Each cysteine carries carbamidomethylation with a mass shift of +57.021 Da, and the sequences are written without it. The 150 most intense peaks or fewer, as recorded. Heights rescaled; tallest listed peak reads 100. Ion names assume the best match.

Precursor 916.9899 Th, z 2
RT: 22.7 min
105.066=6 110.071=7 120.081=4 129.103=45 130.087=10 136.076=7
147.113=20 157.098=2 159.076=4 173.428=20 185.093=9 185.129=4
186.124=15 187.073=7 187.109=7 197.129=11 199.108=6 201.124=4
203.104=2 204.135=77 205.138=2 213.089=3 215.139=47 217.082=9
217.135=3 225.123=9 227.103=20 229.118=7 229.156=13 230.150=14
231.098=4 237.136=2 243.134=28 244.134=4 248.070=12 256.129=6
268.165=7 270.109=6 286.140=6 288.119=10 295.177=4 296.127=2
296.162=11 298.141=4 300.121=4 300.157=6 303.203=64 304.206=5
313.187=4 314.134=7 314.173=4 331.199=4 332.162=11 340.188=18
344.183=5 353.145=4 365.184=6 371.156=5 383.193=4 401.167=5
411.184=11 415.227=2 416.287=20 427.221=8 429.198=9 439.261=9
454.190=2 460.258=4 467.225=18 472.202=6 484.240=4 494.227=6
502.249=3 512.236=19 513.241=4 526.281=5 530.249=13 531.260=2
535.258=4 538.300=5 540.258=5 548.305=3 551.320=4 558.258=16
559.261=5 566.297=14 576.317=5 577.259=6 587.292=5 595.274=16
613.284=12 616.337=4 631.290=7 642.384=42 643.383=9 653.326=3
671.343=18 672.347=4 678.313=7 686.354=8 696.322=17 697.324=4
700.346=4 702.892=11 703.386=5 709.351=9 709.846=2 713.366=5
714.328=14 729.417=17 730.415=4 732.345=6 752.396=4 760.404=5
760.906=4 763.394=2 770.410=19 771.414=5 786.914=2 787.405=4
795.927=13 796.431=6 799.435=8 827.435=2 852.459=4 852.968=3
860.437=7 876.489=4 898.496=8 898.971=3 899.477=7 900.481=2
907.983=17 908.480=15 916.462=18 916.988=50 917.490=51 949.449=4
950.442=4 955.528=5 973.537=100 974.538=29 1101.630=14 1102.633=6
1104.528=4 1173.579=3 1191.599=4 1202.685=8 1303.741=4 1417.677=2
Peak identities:
147.113  y1
204.135  y2
303.203  y3
416.287  y4
642.384  y6
729.417  y7
876.489  y8
973.537  y9
1101.630  y10
551.320  y10²⁺
1202.685  y11
1303.741  y12
702.892  y13²⁺
760.404  y14²⁺
795.927  y15²⁺
852.459  y16²⁺
243.134  b2
314.173  b3
429.198  b4
530.249  b5
631.290  b6
732.345  b7
860.437  b8
1191.599  b11
1417.677  b13
709.351  b13²⁺
129.103  y1-H2O
130.087  y1-NH3
186.124  y2-H2O
187.109  y2-NH3
955.528  y9-H2O
786.914  y15-H2O²⁺
787.405  y15-NH3²⁺
225.123  b2-H2O
296.162  b3-H2O
411.184  b4-H2O
512.236  b5-H2O
613.284  b6-H2O
714.328  b7-H2O
1173.579  b11-H2O
587.292  b11-H2O²⁺
700.346  b13-H2O²⁺
215.139  a2
502.249  a5
907.983  precursor-H2O²⁺
916.988  precursor²⁺
157.098  VG internal
159.076  AD-CO internal
185.093  SP internal
185.129  LA internal
187.073  AD internal
199.108  PE-CO internal
203.104  TT internal
217.082  DT internal
227.103  PE internal
230.150  TK internal
270.109  ADT-H2O internal
288.119  ADT internal
296.127  SPE-H2O internal
300.157  LAD internal
313.187  TTK-H2O internal
314.134  SPE internal
331.199  TTK internal
332.162  PFS internal
340.188  PEI internal
427.221  SPEI internal
460.258  KPFS internal
558.258  PFSPE internal
671.343  PFSPEI internal
120.081  F immonium
205.138  y2+i
304.206  y3+i
513.241  b5-H2O+i
559.261  PFSPE internal+i
643.383  y6+i
672.347  PFSPEI internal+i
730.415  y7+i
760.906  y14²⁺+i
796.431  y15²⁺+i
852.968  y16²⁺+i
908.480  precursor-H2O²⁺+i
917.490  precursor²⁺+i
974.538  y9+i
1102.633  y10+i
Peptide candidates:
#1 ELADTTTKPFSPEIVGK | 0.99
Modified residues: none; Matched intensity: 73%; Cleavages seen: 15 of 16; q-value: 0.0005; Neutral mass: 1831.965 Da; Termini: one end was not made by the enzyme; Residues whose order the peaks leave open: P12-E13

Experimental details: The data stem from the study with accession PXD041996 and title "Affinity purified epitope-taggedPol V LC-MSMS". The sample was sourced from Arabidopsis thaliana. Sample details: strain: T87 cell line; material: cultured cells; genotype: stably expressing 3xFLAG-10xHis-NRPE1 and GFP; extract: anti-FLAG affinity purified Pol V complex; medium: JPL3 medium. Enzyme used for proteolysis: trypsin. Instrument and fragmentation method: Q Exactive, HCD.